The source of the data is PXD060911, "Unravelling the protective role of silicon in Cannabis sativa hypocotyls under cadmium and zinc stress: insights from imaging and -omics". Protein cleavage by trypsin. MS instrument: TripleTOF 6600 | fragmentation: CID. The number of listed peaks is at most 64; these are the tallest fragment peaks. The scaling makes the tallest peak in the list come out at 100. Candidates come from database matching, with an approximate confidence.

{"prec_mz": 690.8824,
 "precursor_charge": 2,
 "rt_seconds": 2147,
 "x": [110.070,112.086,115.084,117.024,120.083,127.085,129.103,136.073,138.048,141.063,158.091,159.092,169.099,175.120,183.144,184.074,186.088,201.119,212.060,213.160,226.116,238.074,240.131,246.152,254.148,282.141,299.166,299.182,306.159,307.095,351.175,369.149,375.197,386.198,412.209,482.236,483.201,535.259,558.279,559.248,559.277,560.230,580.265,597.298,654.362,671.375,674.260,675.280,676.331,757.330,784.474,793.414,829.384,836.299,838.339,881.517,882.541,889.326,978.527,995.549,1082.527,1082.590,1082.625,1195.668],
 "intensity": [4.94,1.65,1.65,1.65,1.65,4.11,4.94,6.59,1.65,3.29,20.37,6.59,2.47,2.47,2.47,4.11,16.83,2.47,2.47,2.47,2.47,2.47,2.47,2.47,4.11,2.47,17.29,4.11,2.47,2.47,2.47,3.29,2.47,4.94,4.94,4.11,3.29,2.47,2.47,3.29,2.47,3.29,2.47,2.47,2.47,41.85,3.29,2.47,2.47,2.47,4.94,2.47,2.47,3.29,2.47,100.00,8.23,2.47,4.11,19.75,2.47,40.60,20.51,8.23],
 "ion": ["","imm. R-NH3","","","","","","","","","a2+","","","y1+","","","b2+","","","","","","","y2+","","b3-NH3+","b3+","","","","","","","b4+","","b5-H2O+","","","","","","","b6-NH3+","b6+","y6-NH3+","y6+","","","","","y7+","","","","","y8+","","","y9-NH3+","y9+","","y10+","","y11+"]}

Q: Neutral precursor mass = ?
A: The m/z less the proton mass (1.00728), all multiplied by 2, is 1379.750 Da.

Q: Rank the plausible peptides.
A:
1. NALSNPLPNTLAR: high, 99%

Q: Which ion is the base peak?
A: Peak m/z 881.517 -> y8+: the last 8 residues (PLPNTLAR), charge 1+.

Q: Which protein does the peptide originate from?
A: Leucine-rich repeat-containing N-terminal plant-type domain-containing protein (LOC115722212, A0A803Q0W4), residues 309 to 321; it is shared, with other genes numbering 1.

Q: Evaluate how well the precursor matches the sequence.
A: The theoretical value, m/z 690.8833, yields a relative error of -1.3 ppm.